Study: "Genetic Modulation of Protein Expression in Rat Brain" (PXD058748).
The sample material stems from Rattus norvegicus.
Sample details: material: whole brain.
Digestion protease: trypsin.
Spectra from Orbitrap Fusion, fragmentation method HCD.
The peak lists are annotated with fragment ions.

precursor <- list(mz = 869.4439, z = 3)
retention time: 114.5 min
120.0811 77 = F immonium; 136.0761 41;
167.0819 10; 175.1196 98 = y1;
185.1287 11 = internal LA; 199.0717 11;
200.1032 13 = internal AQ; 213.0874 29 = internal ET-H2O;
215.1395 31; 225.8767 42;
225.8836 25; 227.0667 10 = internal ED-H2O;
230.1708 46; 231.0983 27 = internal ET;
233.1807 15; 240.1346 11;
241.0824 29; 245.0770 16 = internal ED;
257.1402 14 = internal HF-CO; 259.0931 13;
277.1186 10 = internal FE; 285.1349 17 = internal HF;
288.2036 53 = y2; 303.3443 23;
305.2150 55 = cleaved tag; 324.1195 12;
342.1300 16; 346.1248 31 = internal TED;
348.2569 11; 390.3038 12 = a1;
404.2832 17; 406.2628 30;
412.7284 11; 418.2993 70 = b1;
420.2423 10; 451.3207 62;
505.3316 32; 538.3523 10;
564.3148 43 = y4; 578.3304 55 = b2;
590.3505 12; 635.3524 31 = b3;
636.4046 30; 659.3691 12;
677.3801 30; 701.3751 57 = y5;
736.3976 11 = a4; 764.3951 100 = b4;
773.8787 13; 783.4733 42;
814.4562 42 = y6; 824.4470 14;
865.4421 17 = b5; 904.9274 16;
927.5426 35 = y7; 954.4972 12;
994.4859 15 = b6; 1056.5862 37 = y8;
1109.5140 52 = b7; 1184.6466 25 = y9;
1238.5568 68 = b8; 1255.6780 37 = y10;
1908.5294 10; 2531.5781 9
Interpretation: [TMTpro]-LC[Carbamidomethyl]GETEDELAQELIHFELR, 99%
Modifications: a TMTpro tag on the N-terminus and carbamidomethylation on C2
Elemental formula: C107[13C]7H181N27[15N]2O38S
Theoretical neutral mass: 2605.3019 Da
Precursor error: +3.1 ppm
Intensity explained: 62%
Order not shown by the fragments: F16-E17